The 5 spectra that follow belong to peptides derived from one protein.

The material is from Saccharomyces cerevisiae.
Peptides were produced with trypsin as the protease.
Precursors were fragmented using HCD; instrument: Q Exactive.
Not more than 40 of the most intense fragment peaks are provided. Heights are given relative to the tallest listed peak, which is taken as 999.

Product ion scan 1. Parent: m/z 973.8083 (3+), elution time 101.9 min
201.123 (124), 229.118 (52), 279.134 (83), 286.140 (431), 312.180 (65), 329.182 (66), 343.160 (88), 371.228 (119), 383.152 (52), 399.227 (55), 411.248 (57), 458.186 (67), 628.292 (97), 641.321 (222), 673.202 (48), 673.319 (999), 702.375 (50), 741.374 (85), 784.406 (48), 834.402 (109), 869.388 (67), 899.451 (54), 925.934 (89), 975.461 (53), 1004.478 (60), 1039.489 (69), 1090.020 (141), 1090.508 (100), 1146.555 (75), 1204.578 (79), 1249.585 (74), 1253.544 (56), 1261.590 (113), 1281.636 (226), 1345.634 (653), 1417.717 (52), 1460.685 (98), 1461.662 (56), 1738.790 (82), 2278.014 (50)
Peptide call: GIDINDITQVINYDPPM[+15.9949]SSQQYVHR
Certainty: almost certain, 99%
Labelled peaks:
ion	m/z
y11(2+)	673.319
y11	1345.634
b3	286.140
y11-CH4SO	1281.636
y11-CH4SO(2+)	641.321
y18(2+)	1090.020
ID-CO internal	201.123
a4	371.228
y12	1460.685
b6	628.292
y15(2+)	925.934
DIN internal	343.160
b7	741.374
y19(2+)	1146.555
y17(2+)	1039.489
y14(2+)	869.388
DIND internal	458.186
TQV internal	329.182
y2	312.180
y8	1004.478
y3	411.248
b4	399.227
y7-H2O	899.451
y16(2+)	975.461
ID internal	229.118
y5	702.375

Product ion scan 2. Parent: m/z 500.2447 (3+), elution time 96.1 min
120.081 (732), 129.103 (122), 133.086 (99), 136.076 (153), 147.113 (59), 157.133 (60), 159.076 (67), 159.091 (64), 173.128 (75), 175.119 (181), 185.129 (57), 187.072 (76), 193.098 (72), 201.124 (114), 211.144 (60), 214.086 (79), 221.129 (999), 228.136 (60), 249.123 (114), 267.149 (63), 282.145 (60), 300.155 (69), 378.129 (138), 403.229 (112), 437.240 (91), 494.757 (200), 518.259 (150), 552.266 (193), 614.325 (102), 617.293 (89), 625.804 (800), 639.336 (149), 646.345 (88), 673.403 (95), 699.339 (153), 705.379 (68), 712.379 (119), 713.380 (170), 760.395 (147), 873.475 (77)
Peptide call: TFFDDLNKDLDR
Certainty: almost certain, 99%
Labelled peaks:
ion	m/z
a2	221.129
y10(2+)	625.804
immonium F	120.081
y8(2+)	494.757
y9(2+)	552.266
y1	175.119
y11(2+)	699.339
y4	518.259
y6	760.395
FDD internal	378.129
b2	249.123
y3	403.229
y7(2+)	437.240
y10-NH3(2+)	617.293
y5	646.345
y7	873.475
LN internal	228.136

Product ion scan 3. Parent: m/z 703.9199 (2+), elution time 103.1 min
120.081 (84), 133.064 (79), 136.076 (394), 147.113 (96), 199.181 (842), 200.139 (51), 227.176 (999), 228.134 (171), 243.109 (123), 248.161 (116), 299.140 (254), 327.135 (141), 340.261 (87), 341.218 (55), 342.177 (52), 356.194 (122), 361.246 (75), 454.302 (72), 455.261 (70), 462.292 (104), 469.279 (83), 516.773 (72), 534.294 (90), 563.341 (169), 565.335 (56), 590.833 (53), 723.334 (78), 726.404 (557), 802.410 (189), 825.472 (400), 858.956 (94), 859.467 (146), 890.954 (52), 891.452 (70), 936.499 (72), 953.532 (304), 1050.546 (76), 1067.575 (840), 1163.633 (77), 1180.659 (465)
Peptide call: LLINQVYTTLTK
Certainty: almost certain, 99%
Labelled peaks:
ion	m/z
b2	227.176
a2	199.181
y9	1067.575
y6	726.404
y10	1180.659
y7	825.472
immonium Y	136.076
y8	953.532
IN internal	228.134
y5	563.341
NQ internal	243.109
INQ internal	356.194
y2	248.161
y4	462.292
y1	147.113
y9(2+)	534.294
b3	340.261
LINQ internal	469.279
y10-NH3	1163.633
y9-NH3	1050.546
y3	361.246
b4	454.302
y8-NH3	936.499
INQV internal	455.261
b5-NH3	565.335
LIN internal	341.218
y10(2+)	590.833
NQV internal	342.177
IN-CO internal	200.139

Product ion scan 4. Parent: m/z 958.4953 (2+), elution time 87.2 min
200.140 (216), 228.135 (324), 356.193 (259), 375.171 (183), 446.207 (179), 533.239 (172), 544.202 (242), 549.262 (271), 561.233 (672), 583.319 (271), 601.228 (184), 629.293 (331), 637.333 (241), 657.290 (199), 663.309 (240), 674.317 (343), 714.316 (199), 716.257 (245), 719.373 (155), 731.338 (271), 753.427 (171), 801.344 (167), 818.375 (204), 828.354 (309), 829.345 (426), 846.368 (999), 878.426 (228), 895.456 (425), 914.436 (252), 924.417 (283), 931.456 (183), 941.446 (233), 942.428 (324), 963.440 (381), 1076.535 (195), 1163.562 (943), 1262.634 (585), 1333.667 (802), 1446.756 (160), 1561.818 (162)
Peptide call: NLQNLAVSINSVNSNNSK
Certainty: almost certain, 99%
Labelled peaks:
ion	m/z
y11	1163.562
y13	1333.667
y12	1262.634
y9	963.440
b2	228.135
y5	549.262
b5	583.319
b3	356.193
b6-NH3	637.333
y6	663.309
a2	200.140
y10	1076.535
b7	753.427
y14	1446.756

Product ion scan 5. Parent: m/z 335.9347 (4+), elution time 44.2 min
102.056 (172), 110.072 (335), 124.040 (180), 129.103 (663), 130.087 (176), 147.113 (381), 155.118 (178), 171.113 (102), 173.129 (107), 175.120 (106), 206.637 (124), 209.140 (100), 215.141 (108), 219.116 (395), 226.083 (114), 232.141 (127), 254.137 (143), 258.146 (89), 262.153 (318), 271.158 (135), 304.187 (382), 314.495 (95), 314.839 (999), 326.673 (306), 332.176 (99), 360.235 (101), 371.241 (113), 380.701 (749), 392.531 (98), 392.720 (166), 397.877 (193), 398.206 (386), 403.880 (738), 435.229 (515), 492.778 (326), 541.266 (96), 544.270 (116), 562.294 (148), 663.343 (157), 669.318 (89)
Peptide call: LENSLKDEHKK
Certainty: almost certain, 99%
Labelled peaks:
ion	m/z
y1-H2O	129.103
y1	147.113
immonium H	110.072
y8(2+)	492.778
y1-NH3	130.087
immonium E	102.056
y6(2+)	392.720
y4(2+)	271.158
y3(2+)	206.637
a2	215.141

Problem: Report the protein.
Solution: ATP-dependent RNA helicase DBP6 (DBP6, P53734).

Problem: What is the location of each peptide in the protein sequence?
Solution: LLINQVYTTLTK (270-281), LENSLKDEHKK (295-305), NLQNLAVSINSVNSNNSK (483-500), GIDINDITQVINYDPPMSSQQYVHR (531-555), TFFDDLNKDLDR (579-590).

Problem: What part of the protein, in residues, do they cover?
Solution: 12% of the sequence (78 out of 629 residues).